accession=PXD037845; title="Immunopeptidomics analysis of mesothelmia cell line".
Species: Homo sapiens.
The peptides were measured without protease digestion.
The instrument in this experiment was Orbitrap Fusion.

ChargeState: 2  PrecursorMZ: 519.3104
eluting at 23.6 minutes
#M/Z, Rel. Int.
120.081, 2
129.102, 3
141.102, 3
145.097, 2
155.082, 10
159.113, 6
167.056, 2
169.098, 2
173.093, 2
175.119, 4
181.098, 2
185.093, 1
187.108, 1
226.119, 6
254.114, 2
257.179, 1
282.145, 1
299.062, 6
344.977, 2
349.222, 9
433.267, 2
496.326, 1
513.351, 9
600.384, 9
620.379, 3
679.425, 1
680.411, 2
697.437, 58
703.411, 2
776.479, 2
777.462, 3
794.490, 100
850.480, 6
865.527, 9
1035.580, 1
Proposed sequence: ATAPPSPLKR (99%)
Calculated monoisotopic mass: 1036.6029 Da | Precursor mass error: +3.2 ppm | Share of listed intensity explained: 87% | Backbone bonds with an ion: 6 of 9 | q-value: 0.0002 | From protein: Ras-responsive element-binding protein 1 (RREB1, Q92766) | Location: 156-165 | Protein's organism: Homo sapiens | Order not fixed by the main ion series: A1-T2, P7-K9
Explained peaks: y1 +R 175.119; y4 +PLK 513.351; y5 +S 600.384; y6 +P 697.437; y6++ 349.222; y7 +P 794.490; y8 +A 865.527; y8++ 433.267; b2 +AT 173.093; y4-NH3 496.326; y6-H2O 679.425; y6-NH3 680.411; y7-H2O 776.479; y7-NH3 777.462; b2-H2O 155.082; b3-H2O 226.119; a2 145.097; int AP-CO 141.102; int AP 169.098; int PS 185.093; int PPS 282.145; int PPSPLK 620.379